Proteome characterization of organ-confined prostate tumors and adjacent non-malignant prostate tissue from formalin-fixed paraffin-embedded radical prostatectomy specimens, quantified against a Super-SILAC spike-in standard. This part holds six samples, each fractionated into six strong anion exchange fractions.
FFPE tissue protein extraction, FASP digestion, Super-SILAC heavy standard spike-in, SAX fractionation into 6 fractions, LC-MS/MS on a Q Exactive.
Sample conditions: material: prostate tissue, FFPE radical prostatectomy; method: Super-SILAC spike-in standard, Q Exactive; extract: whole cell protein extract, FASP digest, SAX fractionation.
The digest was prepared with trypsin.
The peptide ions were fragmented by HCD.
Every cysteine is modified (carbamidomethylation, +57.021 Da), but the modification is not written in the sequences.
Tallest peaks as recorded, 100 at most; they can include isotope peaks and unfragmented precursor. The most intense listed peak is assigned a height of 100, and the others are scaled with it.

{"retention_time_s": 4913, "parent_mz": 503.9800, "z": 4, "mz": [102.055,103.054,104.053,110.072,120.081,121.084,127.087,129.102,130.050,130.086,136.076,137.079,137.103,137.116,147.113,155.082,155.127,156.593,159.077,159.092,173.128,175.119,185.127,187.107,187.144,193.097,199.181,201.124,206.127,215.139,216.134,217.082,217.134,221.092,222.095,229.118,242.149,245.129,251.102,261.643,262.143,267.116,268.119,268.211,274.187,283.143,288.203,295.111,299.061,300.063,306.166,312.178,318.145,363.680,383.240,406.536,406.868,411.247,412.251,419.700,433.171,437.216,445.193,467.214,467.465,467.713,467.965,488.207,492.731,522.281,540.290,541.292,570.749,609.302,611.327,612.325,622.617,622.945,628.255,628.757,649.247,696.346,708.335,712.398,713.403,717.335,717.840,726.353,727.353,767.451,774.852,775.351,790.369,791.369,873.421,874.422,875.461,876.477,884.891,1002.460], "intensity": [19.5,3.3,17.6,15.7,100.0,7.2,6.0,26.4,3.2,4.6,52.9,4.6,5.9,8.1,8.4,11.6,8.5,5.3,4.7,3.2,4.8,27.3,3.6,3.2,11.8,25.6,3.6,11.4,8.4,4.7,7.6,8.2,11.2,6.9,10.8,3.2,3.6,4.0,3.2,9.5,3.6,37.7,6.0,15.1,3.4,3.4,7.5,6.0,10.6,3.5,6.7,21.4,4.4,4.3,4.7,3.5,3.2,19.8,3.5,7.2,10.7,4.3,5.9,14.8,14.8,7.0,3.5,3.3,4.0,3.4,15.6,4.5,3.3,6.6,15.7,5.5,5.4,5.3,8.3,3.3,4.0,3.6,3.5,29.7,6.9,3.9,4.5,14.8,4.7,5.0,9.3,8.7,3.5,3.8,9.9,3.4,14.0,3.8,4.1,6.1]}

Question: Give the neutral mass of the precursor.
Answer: 2011.891 Da; that is (m/z − 1.00728) times 4.

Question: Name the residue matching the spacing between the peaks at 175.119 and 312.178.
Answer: The gap equals 137.059 and corresponds to histidine (H), which has a residue mass of 137.059.

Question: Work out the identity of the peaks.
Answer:
102.055,immonium E
110.072,immonium H
120.081,immonium F
121.084,immonium F M+1
127.087,internal PG-CO
136.076,immonium Y
137.079,immonium Y M+1
155.082,internal PG
156.593,y2 2+
175.119,y1
193.097,internal GY-CO
201.124,internal EV-CO
206.127,y3 2+
216.134,internal SK
217.082,internal SE
217.134,a2
221.092,internal GY
229.118,internal EV
245.129,b2
261.643,y4-H2O 2+
262.143,y4-H2O 2+ M+1
306.166,y5 2+
312.178,y2
318.145,internal PGY
363.680,y6 2+
406.536,y10 3+
406.868,y10 3+ M+1
411.247,y3
412.251,y3 M+1
433.171,internal PGYD
437.216,y7 2+
467.214,y16 4+
467.465,y16 4+ M+1
467.713,y16 4+ M+2
467.965,y16 4+ M+3
492.731,y8-H2O 2+
522.281,y4-H2O
540.290,y4
541.292,y4 M+1
570.749,b10 2+
609.302,y10 2+
611.327,y5
612.325,y5 M+1
622.617,y16 3+
622.945,y16 3+ M+1
649.247,internal PGYDSE
717.335,y12 2+
717.840,y12 2+ M+1
726.353,y6
727.353,y6 M+1
774.852,y13 2+
775.351,y13 2+ M+1
873.421,y7
874.422,y7 M+1
884.891,y15 2+
1002.460,y8

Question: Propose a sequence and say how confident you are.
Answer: {"FPGYDSESKEFN(+0.98)AEVHR": "99%"}